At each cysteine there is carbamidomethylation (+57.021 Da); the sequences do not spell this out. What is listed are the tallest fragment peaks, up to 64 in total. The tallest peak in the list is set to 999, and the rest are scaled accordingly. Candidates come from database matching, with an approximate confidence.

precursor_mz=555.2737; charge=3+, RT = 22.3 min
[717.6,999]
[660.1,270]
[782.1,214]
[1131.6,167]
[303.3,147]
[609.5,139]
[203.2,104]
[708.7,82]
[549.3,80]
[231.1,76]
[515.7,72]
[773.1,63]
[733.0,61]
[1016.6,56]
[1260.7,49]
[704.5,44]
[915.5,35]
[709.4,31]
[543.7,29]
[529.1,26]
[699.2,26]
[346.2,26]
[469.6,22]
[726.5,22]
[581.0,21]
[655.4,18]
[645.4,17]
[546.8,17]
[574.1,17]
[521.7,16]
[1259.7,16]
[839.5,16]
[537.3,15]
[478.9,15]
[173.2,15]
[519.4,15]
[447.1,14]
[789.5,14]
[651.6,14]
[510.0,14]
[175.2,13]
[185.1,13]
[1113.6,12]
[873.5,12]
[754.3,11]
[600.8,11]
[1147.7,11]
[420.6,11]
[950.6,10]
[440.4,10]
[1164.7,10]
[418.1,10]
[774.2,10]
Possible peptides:
1) TEDTGMRVEQVDKR, probability 99%
Modifications: none
Chemical formula: C66H114N22O26S
Monoisotopic mass: 1662.7995 Da
Matched intensity: 67%
Cleavages seen: 6 of 13
Explained peaks: 303.3 = y2 | 581.0 = y9²⁺ | 609.5 = y10²⁺ | 660.1 = y11²⁺ | 717.6 = y12²⁺ | 782.1 = y13²⁺ | 231.1 = b2 | 346.2 = b3 | 708.7 = y12-H2O²⁺ | 203.2 = a2 | 549.3 = precursor-H2O³⁺

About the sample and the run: Conditions of this sample: run type: fraction series; organism: Candidatus Nanohaloarchaeum antarcticus with Halorubrum lacusprofundi (enrichment co-culture); material: cells (whole cell protein extract); extract: SDS-PAGE gel slice, in-gel trypsin digest; fraction: gel slice 52-95 kDa. Proteins were digested with trypsin. Acquired on Orbitrap Fusion Lumos. Fragment masses are of low resolution, good to about 0.5 m/z.